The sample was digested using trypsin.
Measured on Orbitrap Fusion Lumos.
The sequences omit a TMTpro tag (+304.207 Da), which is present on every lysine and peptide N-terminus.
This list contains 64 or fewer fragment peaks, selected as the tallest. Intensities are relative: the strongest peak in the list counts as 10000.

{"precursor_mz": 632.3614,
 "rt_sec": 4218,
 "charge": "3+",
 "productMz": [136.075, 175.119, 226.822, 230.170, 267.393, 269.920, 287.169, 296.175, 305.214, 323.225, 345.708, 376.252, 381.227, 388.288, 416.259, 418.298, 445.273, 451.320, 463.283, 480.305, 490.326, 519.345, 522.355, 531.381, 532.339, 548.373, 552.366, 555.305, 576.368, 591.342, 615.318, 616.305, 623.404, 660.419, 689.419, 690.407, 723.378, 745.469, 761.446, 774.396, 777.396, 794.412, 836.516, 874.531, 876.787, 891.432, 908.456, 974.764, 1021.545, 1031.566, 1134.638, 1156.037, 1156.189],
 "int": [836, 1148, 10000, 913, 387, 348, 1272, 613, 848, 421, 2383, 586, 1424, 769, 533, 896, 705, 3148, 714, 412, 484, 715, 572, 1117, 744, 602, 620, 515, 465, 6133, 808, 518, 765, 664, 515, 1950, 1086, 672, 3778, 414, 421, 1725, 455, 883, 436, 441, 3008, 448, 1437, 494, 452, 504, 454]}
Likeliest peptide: ASQVAILNANYIASR (0.99)
Modifications: only the fixed ones
Chemical formula: C77[13C]7H140N22[15N]2O25
Monoisotopic mass: 1894.0597 Da
Backbone bonds with an ion: 10 of 14
Measured neutral mass: 1894.062 Da
Residues the ladder does not order: N10-S14
Peak assignments:
| m/z | ion |
|---|---|
| 136.08 | imm. Y |
| 175.12 | y1 |
| 305.21 | tag ion |
| 376.25 | b1 |
| 445.27 | b2-H2O |
| 463.28 | b2 |
| 591.34 | b3 |
| 690.41 | b4 |
| 723.38 | y6 |
| 761.45 | b5 |
| 777.40 | y7-NH3 |
| 794.41 | y7 |
| 874.53 | b6 |
| 891.43 | y8-NH3 |
| 908.46 | y8 |
| 1021.55 | y9 |